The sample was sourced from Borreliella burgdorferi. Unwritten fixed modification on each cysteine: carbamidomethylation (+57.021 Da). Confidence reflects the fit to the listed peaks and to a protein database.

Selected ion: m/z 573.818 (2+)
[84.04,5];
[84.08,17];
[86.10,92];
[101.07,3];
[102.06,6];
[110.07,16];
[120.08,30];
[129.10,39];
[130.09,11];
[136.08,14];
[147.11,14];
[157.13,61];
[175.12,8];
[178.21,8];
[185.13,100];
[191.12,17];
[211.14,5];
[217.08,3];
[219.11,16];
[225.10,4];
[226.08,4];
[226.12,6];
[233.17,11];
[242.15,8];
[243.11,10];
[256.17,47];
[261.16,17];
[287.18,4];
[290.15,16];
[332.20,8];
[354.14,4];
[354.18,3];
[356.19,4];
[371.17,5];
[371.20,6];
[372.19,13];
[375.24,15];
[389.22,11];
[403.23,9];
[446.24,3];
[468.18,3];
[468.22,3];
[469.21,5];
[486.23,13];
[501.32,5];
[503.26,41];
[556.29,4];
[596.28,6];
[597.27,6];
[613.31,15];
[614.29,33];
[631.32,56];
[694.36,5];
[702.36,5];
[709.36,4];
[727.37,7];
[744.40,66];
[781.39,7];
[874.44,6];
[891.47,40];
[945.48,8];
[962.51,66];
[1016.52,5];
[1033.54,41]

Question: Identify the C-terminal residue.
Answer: Lysine [K].

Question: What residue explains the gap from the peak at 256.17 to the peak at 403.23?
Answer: Difference 147.06, in line with phenylalanine (F) (residue mass 147.07).

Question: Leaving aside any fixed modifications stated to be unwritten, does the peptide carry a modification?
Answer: Yes. Reportable: phosphorylation on Y6.

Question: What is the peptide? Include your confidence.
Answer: LAAFLY[Phospho]IKK
ID confidence: 99%
Other contenders: -

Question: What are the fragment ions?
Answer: 147.11 y1 +K, 631.32 y4 +Y[Phospho]IK, 744.40 y5 +L, 891.47 y6 +F, 446.24 y6(2+), 962.51 y7 +A, 1033.54 y8 +A, 185.13 b2 +LA, 256.17 b3 +A, 403.23 b4 +F, 129.10 y1-18, 130.09 y1-17, 613.31 y4-18, 614.29 y4-17, 727.37 y5-17, 874.44 y6-17, 945.48 y7-17, 1016.52 y8-17, 157.13 a2, 375.24 a4, 191.12 int. AF-28, 219.11 int. AF, 233.17 int. FL-28, 261.16 int. FL, 290.15 int. AAF, 332.20 int. AFL, 84.08 imm K-17, 86.10 imm L/I, 120.08 imm F, 136.08 imm Y

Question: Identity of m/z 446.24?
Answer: Ion y6(2+) is the peak at m/z 446.24: the last 6 residues (FLYIKK), charge 2+.

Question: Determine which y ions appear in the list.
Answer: y1, y4, y5, y6, y7 and y8.